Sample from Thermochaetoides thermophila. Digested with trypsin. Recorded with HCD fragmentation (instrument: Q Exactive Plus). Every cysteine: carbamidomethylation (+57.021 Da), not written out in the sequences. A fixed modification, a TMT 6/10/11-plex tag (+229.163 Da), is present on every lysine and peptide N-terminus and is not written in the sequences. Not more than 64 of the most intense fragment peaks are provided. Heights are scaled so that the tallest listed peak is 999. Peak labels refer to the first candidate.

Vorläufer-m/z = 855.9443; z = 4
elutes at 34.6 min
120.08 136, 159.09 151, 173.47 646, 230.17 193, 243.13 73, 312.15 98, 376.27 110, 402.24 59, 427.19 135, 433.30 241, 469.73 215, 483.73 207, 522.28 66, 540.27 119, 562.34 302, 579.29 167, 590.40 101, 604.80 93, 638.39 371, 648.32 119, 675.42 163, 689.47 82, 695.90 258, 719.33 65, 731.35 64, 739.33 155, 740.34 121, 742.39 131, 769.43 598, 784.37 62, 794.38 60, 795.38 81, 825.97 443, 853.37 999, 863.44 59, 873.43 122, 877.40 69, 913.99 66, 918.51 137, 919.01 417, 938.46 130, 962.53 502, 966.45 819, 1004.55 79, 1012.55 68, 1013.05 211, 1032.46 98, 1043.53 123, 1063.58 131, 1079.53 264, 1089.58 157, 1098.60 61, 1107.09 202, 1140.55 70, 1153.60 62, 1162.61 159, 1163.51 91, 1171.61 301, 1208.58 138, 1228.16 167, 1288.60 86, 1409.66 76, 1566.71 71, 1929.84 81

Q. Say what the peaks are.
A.
ion	m/z
y1+	376.27
y2+	433.30
y3+	562.34
y4+	675.42
y6+	918.51
y7++	638.39
y8++	695.90
y9++	769.43
y10++	825.97
y11++	919.01
y12++	962.53
y13++	1013.05
y14++	1063.58
y15++	1107.09
y16++	1171.61
y17++	1228.16
b3+	579.29
b4+	739.33
b5+	853.37
b6+	966.45
b7+	1079.53
b8+	1208.58
y13-NH3++	1004.55
y16-H2O++	1162.61
a6+	938.46
IE internal	243.13
immonium F	120.08
immonium W	159.09
intact tag	230.17

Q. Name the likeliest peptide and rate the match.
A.
1. AYDCNIIESTTSWLFDKNEIEGK | confident
Apparently also in the isolation window: TPAENMIGLFVMNAQSDDQVR, charge 3, m/z 855.76; its peaks: y3+ 402.24, y6+ 719.33, b5+ 742.39, b6+ 873.43, y9+ 1032.46, b8+ 1043.53, y10+ 1163.51